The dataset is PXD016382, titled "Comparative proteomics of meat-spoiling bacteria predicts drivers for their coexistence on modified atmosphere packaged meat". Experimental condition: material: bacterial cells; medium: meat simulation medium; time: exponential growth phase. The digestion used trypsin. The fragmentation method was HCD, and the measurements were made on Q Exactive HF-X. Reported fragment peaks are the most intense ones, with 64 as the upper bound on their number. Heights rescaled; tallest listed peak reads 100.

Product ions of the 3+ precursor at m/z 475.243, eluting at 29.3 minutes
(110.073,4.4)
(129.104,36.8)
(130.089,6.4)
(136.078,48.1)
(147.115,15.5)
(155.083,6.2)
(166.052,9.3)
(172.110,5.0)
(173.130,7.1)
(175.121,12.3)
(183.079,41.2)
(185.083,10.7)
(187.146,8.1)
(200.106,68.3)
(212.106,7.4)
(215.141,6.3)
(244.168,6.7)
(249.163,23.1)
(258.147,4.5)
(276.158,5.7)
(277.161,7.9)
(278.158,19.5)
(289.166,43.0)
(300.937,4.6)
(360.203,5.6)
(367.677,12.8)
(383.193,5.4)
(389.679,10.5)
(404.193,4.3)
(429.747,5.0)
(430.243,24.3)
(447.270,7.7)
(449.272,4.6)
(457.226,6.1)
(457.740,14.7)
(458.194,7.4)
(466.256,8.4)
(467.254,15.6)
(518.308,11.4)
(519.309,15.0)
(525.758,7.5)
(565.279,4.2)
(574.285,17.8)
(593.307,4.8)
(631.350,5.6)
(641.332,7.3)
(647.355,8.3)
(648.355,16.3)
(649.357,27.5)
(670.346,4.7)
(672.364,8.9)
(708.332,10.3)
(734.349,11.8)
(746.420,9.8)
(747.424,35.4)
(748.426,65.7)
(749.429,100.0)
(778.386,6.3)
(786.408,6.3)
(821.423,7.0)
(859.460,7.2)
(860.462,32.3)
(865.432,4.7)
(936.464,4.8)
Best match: LYPNASHTTTYR
ID confidence: good, 90%
Runners-up: -
PTMs: none
Elemental formula: C63H94N18O20
Calculated monoisotopic mass: 1422.6892 Da
Matched intensity: 16%
Bond coverage: 7 of 11
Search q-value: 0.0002
Precursor neutral mass: 1422.707 Da
Ion assignments:
imm(Y): 136.08
a(2): 249.16
y(10)^2: 574.29
y(1): 175.12
b(2): 277.16
y(9)^2: 525.76
y(5): 641.33
y(6): 778.39
b(7)-H2O^2: 383.19
y(8): 936.46
y(7): 865.43
imm(H): 110.07
y(10)-H2O^2: 565.28